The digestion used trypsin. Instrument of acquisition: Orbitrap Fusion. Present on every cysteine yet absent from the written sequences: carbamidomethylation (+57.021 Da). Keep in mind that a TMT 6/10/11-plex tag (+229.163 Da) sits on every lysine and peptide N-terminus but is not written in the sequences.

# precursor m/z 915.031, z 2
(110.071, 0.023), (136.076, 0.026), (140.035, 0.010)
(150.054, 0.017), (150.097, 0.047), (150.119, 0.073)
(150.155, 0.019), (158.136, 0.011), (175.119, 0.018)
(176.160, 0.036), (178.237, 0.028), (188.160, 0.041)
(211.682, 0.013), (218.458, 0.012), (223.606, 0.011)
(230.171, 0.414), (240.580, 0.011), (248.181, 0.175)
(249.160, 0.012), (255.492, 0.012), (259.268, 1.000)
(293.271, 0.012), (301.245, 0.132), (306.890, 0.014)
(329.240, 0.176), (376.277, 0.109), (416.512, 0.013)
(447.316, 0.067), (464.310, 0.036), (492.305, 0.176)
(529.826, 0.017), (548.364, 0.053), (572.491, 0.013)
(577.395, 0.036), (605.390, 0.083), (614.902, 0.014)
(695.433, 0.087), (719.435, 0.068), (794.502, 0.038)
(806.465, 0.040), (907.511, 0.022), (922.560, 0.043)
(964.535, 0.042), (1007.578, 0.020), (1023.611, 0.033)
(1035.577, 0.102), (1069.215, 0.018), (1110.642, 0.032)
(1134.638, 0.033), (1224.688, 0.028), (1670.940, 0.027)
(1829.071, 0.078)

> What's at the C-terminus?
Residue: lysine (K).

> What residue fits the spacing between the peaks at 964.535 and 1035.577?
gap=71.042; residue=alanine (A); residue mass=71.037

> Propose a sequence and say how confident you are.
VYLNSTGAVFTAK
How sure: high

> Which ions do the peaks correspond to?
230.171: intact tag
492.305: b2
329.240: b1
301.245: a1
376.277: y1
1035.577: b8
695.433: y4
605.390: b3
1829.071: precursor
719.435: b4
447.316: y2
548.364: y3
922.560: y7
964.535: b7
806.465: b5
794.502: y5
577.395: a3
464.310: a2
1023.611: y8
1134.638: b9
1110.642: y9
1224.688: y10
136.076: imm. Y
907.511: b6
1007.578: a8

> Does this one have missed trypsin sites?
No missed sites.

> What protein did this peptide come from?
Uncharacterized protein YncM (yncM, O31803), residues 59 to 71; it is shared, with other genes numbering 1.

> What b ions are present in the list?
b1, b2, b3, b4, b5, b6, b7, b8 and b9.